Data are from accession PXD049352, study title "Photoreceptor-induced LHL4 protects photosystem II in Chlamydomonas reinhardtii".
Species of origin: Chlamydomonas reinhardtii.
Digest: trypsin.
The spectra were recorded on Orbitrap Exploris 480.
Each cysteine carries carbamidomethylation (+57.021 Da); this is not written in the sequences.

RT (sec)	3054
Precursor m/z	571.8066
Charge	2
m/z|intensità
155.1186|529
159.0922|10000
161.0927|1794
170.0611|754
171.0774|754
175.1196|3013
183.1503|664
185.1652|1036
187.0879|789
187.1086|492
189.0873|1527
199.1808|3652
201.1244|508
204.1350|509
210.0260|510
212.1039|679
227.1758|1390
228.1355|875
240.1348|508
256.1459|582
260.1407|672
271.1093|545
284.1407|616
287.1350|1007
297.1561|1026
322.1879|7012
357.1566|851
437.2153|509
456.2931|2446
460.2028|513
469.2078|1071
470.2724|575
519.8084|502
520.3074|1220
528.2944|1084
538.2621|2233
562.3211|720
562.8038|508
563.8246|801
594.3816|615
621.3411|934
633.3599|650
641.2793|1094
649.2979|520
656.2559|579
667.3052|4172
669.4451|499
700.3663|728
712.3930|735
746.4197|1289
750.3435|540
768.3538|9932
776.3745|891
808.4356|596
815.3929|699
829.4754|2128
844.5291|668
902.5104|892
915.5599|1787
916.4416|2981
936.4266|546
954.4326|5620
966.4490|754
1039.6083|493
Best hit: LLTDEDPALR (near certain, 99%)
Modified residues: none
Calculated monoisotopic mass: 1141.5979 Da
Error: +0.7 ppm
Explained intensity: 16%
Bond coverage: 5 of 9
Organism: Chlamydomonas reinhardtii
Observed mass: 1141.599 Da
Fragment annotation: y1 at 175.1196, y4 at 456.2931, y6 at 700.3663, y7 at 815.3929, y8 at 916.4416, b2 at 227.1758, a2 at 199.1808, precursor-H2O²⁺ at 562.8038